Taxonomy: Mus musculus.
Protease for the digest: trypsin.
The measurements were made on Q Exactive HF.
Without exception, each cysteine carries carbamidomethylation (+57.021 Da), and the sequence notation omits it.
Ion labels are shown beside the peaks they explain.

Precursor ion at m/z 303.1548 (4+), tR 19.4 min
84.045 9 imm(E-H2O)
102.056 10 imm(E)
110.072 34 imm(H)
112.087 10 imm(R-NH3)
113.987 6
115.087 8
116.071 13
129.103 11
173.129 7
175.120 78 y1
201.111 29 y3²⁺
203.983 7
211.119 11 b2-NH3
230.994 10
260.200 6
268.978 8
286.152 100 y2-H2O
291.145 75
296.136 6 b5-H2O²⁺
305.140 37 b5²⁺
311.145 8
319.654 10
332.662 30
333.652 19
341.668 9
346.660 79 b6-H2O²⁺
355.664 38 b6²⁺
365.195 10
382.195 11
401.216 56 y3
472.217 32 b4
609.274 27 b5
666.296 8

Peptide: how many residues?
10 amino acid residues.

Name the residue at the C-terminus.
The residue is arginine (R).

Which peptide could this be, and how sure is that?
{"AREDHTVPER": "99%"}

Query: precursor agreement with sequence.
m/z (calc) = 303.1547; error = +0.2 ppm.

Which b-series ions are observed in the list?
b4, b5 and b6.